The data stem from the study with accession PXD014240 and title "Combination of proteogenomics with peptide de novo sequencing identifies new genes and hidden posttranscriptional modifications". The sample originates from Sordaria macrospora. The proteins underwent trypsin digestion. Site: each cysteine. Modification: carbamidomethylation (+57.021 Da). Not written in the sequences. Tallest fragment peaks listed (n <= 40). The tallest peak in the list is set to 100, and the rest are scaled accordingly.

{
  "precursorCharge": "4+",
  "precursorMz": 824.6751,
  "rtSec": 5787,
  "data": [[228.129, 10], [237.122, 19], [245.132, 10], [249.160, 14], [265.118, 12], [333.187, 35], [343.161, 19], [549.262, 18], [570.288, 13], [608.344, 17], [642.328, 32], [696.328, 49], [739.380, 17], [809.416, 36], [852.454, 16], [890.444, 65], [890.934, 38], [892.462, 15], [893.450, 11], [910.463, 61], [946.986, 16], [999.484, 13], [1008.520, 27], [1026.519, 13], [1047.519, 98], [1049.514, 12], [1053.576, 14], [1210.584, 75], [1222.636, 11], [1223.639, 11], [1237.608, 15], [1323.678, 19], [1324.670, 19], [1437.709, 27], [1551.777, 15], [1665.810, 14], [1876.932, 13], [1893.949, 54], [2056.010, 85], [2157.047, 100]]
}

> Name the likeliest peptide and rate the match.
MLKGPDPLSSLTYINDLNLYHTLFTDSAR
Est. probability: 0.99

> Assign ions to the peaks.
- y(3), 333.187
- y(5), 549.262
- y(6), 696.328
- y(7), 809.416
- y(8), 910.463
- y(9), 1047.519
- y(10), 1210.584
- y(11), 1323.678
- y(12), 1437.709
- y(14), 1665.810
- y(15)++, 890.444
- y(16)++, 946.986
- y(17), 2056.010
- y(18), 2157.047
- b(2), 245.132
- b(6), 642.328
- b(7), 739.380
- b(8), 852.454
- b(10), 1026.519
- y(8)-H2O, 892.462
- b(10)-H2O, 1008.520
- b(12)-H2O, 1222.636
- b(12)-NH3, 1223.639
- int. TY-CO, 237.122
- int. TY, 265.118
- int. IND, 343.161

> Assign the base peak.
You are looking at y(18) at m/z 2157.047, which corresponds to the last 18 residues (TYINDLNLYHTLFTDSAR), charge 1+.

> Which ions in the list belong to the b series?
b2, b6, b7, b8 and b10.